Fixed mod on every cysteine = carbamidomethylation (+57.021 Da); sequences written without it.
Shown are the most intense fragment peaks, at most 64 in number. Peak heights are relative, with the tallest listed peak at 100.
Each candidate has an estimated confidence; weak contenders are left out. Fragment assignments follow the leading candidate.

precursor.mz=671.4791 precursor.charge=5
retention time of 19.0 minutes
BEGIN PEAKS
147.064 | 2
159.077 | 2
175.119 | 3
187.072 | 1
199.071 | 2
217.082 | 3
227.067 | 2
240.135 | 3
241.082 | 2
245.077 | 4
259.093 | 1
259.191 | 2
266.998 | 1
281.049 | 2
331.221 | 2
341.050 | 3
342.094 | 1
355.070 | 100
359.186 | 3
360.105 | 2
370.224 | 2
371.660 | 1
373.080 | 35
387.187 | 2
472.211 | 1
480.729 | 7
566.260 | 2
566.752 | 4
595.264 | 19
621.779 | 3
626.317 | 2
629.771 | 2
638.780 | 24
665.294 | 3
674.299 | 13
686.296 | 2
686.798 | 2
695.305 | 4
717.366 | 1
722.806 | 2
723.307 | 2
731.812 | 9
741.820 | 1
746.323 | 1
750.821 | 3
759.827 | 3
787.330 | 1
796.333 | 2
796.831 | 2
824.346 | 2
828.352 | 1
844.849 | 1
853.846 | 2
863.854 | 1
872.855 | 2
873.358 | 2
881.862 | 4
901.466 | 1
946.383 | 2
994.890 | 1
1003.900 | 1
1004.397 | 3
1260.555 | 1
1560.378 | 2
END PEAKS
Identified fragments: 175.119 y1 | 331.221 y2 | 717.366 y5 | 359.186 y5^2+ | 480.729 y7^2+ | 566.752 y9^2+ | 595.264 y10^2+ | 638.780 y11^2+ | 674.299 y12^2+ | 731.812 y13^2+ | 796.333 y14^2+ | 853.846 y15^2+ | 387.187 b3 | 901.466 b7 | 566.260 b9^2+ | 1260.555 b10 | 695.305 b11^2+ | 759.827 b12^2+ | 824.346 b13^2+ | 881.862 b14^2+ | 946.383 b15^2+ | 1003.900 b16^2+ | 472.211 y7-NH3^2+ | 629.771 y11-H2O^2+ | 665.294 y12-H2O^2+ | 722.806 y13-H2O^2+ | 787.330 y14-H2O^2+ | 844.849 y15-H2O^2+ | 240.135 b2-H2O | 626.317 b5-H2O | 621.779 b10-H2O^2+ | 686.296 b11-H2O^2+ | 686.798 b11-NH3^2+ | 750.821 b12-H2O^2+ | 872.855 b14-H2O^2+ | 994.890 b16-H2O^2+ | 159.077 internal AS | 187.072 internal DA | 217.082 internal ED-CO | 227.067 internal ED-H2O | 241.082 internal EE-H2O | 245.077 internal ED | 259.093 internal EE | 342.094 internal EDD-H2O | 360.105 internal EDD | 723.307 y13-H2O^2+ isotope | 796.831 y14^2+ isotope | 873.358 b14-H2O^2+ isotope | 1004.397 b16^2+ isotope
Proposed peptide: EKEKEKEDDEEEEDEDASGGDQDQEERR
How sure: very high
Elemental formula: C129H201N39O66 | Calculated mass: 3352.3571 Da | Mass error: +0.6 ppm | Source protein: Double-strand-break repair protein rad21 homolog (RAD21, O60216) | Location: 528-555 | Observed mass: 3352.359 Da

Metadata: Sampled organism(s): Homo sapiens. Sample details: clinical group: histologically normal; time: fetal; material: ovary; extract: SDS-PAGE gel protein fractionation; method: gel fractionation, LTQ Orbitrap Velos; fraction: 08. The peptides come from proteins digested with trypsin. Note that fragmentation was by HCD.